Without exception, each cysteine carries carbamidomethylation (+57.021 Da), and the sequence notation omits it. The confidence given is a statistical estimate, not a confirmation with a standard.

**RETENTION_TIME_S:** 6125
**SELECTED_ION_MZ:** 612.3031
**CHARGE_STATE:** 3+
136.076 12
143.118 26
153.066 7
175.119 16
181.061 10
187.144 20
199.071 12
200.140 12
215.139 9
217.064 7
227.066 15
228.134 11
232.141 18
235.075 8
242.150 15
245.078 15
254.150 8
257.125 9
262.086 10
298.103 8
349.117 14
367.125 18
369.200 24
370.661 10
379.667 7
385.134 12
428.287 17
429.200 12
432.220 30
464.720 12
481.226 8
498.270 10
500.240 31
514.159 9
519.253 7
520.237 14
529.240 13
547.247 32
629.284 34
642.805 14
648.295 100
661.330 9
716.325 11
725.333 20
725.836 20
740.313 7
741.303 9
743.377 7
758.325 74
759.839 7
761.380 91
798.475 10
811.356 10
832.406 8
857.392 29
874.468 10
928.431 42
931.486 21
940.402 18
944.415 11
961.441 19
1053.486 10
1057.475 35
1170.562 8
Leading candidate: IQQQYDQGLLTDQER
Probability correct: 99%
Modifications: none
Calculated monoisotopic mass: 1833.8857 Da
Taxon: Helicobacter pylori
Neutral mass: 1833.887 Da
Order not fixed by the main ion series: I1-Q2, D6-Q7, Q13-E14
Interpreted peaks: 136.076 -> immonium Y; 175.119 -> y1; 242.150 -> b2; 432.220 -> y3; 498.270 -> b4; 529.240 -> y4-H2O; 547.247 -> y4; 648.295 -> y5; 661.330 -> b5; 743.377 -> y6-H2O; 761.380 -> y6; 874.468 -> y7; 931.486 -> y8; 944.415 -> b8-NH3; 961.441 -> b8
Likely co-fragmented peptide: EDASM[+15.9949]NLEAVEEMHGR [z=3] - 232.141 -> y2; 245.078 -> b2; 369.200 -> y3; 500.240 -> y4; 629.284 -> y5; 758.325 -> y6; 857.392 -> y7; 928.431 -> y8; 1057.475 -> y9; 1170.562 -> y10

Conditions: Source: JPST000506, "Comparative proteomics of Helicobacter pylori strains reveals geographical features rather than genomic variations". Recorded for this sample: organism: Helicobacter pylori. enzyme=trypsin.